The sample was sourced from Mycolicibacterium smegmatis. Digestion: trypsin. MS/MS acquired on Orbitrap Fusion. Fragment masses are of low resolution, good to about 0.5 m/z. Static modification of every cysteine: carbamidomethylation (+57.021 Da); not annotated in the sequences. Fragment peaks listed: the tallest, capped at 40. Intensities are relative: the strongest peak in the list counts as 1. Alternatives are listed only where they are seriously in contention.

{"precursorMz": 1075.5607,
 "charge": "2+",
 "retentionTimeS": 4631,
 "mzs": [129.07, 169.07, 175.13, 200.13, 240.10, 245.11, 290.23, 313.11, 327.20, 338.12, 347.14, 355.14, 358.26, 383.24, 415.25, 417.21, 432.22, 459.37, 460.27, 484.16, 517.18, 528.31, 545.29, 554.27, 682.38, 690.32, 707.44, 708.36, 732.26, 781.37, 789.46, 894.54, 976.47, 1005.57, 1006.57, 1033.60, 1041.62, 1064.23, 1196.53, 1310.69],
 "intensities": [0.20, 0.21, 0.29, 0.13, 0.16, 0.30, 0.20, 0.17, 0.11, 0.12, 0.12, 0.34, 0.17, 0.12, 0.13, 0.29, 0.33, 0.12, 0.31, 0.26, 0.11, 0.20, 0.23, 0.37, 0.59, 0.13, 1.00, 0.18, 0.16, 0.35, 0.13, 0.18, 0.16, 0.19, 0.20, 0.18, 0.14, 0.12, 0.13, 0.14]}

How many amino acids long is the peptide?
Its length is 21 residues.

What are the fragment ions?
175.13 [y1 +R], 383.24 [y3 +AH], 707.44 [y6 +PNL], 976.47 [y9 +PGD], 1033.60 [y10 +G], 1196.53 [y11 +Y], 1310.69 [y12 +N], 789.46 [y15(2+) +PAV], 290.23 [b3 +FAA], 460.27 [b5 +LG], 690.32 [y6-NH3], 432.22 [a5], 545.29 [a6], 708.36 [y6+i]

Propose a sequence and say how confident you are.
- FAALGIPAVNYGPGDPNLAHR [very high]

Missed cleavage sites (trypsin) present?
Count: 0.

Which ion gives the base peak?
The peak at m/z 707.44 is the ion y6, which here means the last 6 residues (PNLAHR), charge 1+.

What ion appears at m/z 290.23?
The annotation at m/z 290.23 is b3, which stands for the first 3 residues (FAA), charge 1+.

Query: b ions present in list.
b3 and b5.